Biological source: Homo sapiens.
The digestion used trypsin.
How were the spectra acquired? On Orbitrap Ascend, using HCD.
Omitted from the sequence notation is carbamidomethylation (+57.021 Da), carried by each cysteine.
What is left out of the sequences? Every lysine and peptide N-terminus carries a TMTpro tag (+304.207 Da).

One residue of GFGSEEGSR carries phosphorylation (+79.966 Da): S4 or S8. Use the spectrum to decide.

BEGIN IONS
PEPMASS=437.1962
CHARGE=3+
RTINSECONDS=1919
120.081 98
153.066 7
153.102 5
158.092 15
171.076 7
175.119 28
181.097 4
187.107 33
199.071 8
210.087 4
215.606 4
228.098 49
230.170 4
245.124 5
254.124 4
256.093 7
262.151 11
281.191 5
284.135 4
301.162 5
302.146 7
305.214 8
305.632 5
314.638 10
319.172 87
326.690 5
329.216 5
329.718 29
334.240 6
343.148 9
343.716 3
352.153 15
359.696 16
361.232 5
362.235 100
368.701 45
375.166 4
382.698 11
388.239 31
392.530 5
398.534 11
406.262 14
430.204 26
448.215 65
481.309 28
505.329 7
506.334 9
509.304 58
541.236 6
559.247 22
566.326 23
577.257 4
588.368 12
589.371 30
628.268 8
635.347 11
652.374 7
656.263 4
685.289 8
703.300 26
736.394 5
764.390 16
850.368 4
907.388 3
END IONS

S4 fits y2 at 262.151, y3 at 319.172 and y4 at 448.215; the alternative, S8, fails to. S4 carries the modification: GFGS(ph)EEGSR.

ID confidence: confident, 99%
Fragment assignments:
mz,ion
362.235,b1
120.081,immonium F
319.172,y3
448.215,y4
509.304,b2
175.119,y1
481.309,a2
703.300,y7-H3PO4
430.204,y4-H2O
566.326,b3
559.247,y5-H2O
764.390,b5-H3PO4
158.092,y1-NH3
352.153,y7-H3PO4²⁺
635.347,b4-H3PO4
262.151,y2
305.214,whole tag
302.146,y3-NH3
334.240,a1
245.124,y2-NH3
301.162,y3-H2O
215.606,y4-H2O²⁺
577.257,y5
850.368,y8-H3PO4